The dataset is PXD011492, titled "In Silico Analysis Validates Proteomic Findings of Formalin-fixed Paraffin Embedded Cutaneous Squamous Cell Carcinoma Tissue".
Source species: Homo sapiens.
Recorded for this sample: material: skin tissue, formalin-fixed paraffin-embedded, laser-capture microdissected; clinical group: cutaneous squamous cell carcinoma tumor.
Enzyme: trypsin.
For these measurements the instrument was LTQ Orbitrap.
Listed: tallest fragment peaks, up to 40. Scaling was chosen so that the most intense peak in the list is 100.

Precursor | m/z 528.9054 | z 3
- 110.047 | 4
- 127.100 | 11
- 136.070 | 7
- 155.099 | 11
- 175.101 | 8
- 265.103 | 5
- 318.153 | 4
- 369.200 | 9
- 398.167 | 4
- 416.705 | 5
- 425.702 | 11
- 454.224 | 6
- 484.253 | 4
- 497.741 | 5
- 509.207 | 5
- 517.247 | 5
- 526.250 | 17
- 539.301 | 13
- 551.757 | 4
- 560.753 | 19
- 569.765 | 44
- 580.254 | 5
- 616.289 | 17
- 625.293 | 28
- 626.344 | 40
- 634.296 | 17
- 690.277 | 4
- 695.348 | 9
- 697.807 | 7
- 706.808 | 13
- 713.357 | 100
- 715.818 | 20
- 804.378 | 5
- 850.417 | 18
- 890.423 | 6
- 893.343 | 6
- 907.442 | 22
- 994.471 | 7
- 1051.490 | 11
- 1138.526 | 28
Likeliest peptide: GPYESGSGHSSGLGHR (99%)
Modified residues: none; Theoretical neutral mass: 1583.7077 Da; Precursor mass error: -8.4 ppm; Cleavages seen: 9 of 15; Observed mass: 1583.694 Da; Order not fixed by the main ion series: G1-P2, Y3-E4, G12-L13, G14-R16
Explained peaks: 713.357 -> y7; 569.765 -> y12^2; 1138.526 -> y12; 907.442 -> y9; 715.818 -> y14^2; 850.417 -> y8; 526.250 -> y11^2; 539.301 -> y5; 706.808 -> y14-H2O^2; 1051.490 -> y11; 695.348 -> y7-H2O; 369.200 -> y3; 994.471 -> y10; 454.224 -> y9^2; 890.423 -> y9-NH3; 497.741 -> y10^2; 416.705 -> y8-H2O^2; 517.247 -> y11-H2O^2